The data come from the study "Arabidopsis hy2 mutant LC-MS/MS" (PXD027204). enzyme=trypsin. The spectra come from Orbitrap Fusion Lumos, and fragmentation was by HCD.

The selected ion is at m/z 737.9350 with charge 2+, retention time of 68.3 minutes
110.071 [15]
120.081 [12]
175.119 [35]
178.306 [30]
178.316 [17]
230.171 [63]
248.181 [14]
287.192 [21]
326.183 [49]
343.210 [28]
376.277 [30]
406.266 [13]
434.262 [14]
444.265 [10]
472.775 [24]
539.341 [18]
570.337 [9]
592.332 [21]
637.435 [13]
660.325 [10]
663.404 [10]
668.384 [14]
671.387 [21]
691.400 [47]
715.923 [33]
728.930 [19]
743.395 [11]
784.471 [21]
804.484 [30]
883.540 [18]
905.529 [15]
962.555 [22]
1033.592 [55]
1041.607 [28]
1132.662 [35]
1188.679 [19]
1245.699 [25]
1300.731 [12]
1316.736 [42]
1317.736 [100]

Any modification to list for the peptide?
Yes - a TMT 6/10/11-plex tag on the N-terminus.

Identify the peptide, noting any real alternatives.
(tmt)-GFGTVITGAVPAR (secure)

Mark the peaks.
mz,ion
120.081,immonium F
175.119,y1
230.171,cleaved tag
287.192,b1
326.183,y3-NH3
343.210,y3
406.266,a2
434.262,b2
570.337,y6
592.332,b4
663.404,a5
671.387,y7
691.400,b5
728.930,parent-H2O^2+
784.471,y8
804.484,b6
883.540,y9
905.529,b7
962.555,b8
1033.592,b9
1041.607,y11
1132.662,b10
1188.679,y12

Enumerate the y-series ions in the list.
y1, y3, y6, y7, y8, y9, y11 and y12.